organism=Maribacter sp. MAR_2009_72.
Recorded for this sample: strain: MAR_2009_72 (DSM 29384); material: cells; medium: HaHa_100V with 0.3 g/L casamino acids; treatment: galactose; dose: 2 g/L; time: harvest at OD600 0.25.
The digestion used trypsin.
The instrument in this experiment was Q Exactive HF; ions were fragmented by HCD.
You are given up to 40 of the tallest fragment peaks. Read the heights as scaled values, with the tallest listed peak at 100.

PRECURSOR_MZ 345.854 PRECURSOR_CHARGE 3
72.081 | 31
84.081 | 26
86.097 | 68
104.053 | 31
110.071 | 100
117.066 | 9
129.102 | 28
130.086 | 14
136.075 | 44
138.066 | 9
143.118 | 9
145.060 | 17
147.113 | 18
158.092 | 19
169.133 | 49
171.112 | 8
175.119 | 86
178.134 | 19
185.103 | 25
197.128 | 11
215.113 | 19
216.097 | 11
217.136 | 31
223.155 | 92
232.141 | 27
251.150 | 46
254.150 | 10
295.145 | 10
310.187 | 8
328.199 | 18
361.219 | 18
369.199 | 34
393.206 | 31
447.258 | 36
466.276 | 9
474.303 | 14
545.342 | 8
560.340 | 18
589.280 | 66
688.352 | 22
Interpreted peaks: 175.119 y1+, 232.141 y2+, 369.199 y3+, 185.103 y3++, 589.280 y5+, 295.145 y5++, 688.352 y6+, 393.206 y7++, 251.150 b2+, 158.092 y1-NH3+, 215.113 y2-NH3+, 223.155 a2+, 169.133 int PV-CO, 197.128 int PV, 254.150 int PVG, 72.081 immonium V, 86.097 immonium L/I, 110.071 immonium H, 136.075 immonium Y
Call: HIPVGYHGR
Confidence in the match: 70%
Alternative assignments: HLPVGYHGR (30%)
Mass alone cannot separate the I and L versions.
Neutral mass: 1034.540 Da